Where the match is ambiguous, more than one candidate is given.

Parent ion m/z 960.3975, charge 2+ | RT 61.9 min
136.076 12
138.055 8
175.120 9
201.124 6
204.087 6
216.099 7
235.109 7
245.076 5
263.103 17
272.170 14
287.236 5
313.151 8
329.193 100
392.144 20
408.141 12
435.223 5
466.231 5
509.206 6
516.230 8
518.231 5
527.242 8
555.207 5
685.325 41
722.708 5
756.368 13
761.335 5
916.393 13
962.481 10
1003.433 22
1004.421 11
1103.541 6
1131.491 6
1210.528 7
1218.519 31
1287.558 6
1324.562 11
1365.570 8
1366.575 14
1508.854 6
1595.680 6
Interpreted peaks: 175.120 y1+ +R, 272.170 y2+ +P, 685.325 y6+, 756.368 y7+ +A, 916.393 y8+ +C[Carbamidomethyl], 1003.433 y9+ +S, 1131.491 y10+ +Q, 1218.519 y11+ +S, 1365.570 y12+ +F, 263.103 b2+ +FD, 392.144 b3+ +E, 555.207 b4+ +Y, 235.109 a2+, 216.099 internal-SQ, 245.076 internal-DE, 313.151 internal-APGS, 408.141 internal-DEY, 136.076 Y immonium
Proposed peptide: FDEYFSQSC[Carbamidomethyl]APGSD[Carbamidomethyl]PR
Probability correct: 0.55
Measured neutral mass: 1918.780 Da

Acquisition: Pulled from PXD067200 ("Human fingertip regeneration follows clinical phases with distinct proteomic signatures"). The sample was prepared from Homo sapiens. Human fingertip amputations were treated with a silicone finger cap with a reservoir from which wound fluid was collected at regular intervals during regeneration. Wound fluid proteomes were profiled by gel-based LC-MS/MS to characterize four clinically defined regeneration phases (coagulation, hypergranulation, proliferation, epithelialization). Each wound fluid sample was separated on a gel and cut into several regions that were measured separately. Sample conditions: material: wound fluid; clinical group: fingertip amputation wound; treatment: silicone finger cap. Peptides were generated by digestion with trypsin. Instrument: Q Exactive HF.